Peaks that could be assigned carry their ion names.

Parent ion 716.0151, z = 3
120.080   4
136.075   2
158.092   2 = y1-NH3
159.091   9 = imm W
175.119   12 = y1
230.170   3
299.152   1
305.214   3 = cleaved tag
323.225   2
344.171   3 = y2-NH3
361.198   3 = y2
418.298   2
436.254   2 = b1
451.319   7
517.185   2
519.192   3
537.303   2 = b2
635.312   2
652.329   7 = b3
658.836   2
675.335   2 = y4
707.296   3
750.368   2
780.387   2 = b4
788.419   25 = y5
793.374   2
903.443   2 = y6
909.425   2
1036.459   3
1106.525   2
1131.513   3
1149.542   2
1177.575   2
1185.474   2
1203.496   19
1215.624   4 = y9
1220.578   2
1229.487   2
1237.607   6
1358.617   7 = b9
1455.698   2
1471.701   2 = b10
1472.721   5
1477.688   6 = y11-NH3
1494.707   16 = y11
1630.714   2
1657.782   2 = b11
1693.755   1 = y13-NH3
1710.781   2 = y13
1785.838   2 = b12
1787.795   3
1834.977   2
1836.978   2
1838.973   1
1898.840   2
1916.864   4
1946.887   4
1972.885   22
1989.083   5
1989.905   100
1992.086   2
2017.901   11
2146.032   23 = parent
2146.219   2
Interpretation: [+304.2071]-MTDQEAIQDLWQWR with a sodium ion in place of a proton (+21.982 Da); the site is not settled (high)
Protein match: Nucleophosmin (Npm1, Q61937)
Residues: 276-289
Precursor neutral mass: 2145.023 Da

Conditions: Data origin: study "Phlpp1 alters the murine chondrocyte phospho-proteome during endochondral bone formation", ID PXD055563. Sample organism: Mus musculus. Experimental condition: material: chondrocytes; extract: total protein (unenriched); fraction: 03. Protease for the digest: trypsin. MS instrument: Orbitrap Fusion Lumos.